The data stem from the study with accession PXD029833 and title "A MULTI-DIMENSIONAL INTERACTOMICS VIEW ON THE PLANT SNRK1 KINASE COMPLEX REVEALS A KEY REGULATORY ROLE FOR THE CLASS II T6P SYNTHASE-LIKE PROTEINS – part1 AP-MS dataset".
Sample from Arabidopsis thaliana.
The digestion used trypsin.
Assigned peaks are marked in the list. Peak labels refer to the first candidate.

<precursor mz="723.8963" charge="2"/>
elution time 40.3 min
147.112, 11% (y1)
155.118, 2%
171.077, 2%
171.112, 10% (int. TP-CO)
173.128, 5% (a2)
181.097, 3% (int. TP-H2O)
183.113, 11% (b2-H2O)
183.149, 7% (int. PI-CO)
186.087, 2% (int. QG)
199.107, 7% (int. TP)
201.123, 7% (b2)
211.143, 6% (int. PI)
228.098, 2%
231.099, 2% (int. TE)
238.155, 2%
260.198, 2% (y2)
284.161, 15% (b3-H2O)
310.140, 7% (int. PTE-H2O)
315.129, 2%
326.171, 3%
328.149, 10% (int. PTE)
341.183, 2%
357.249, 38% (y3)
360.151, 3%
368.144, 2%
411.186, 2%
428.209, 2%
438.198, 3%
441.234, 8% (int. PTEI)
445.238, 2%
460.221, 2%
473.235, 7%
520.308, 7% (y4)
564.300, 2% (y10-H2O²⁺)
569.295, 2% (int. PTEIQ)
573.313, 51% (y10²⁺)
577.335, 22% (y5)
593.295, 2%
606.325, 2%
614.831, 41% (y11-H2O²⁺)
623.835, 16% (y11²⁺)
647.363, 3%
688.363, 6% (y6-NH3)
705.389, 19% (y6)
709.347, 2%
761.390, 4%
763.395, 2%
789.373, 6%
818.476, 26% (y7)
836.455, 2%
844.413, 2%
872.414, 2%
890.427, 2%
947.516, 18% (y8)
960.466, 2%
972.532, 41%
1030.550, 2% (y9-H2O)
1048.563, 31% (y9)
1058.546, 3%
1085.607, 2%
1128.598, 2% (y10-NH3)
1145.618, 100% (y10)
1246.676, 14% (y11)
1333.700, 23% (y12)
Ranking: {"ISTPTEIQGYPIK": "99%"}
PTMs: none
Formula: C66H107N15O21
Calculated mass: 1445.7766 Da
Precursor error: +1.0 ppm
Explained intensity: 82%
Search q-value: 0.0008
Observed mass: 1445.778 Da
Specificity: one end was not made by the enzyme
Residues the ladder does not order: none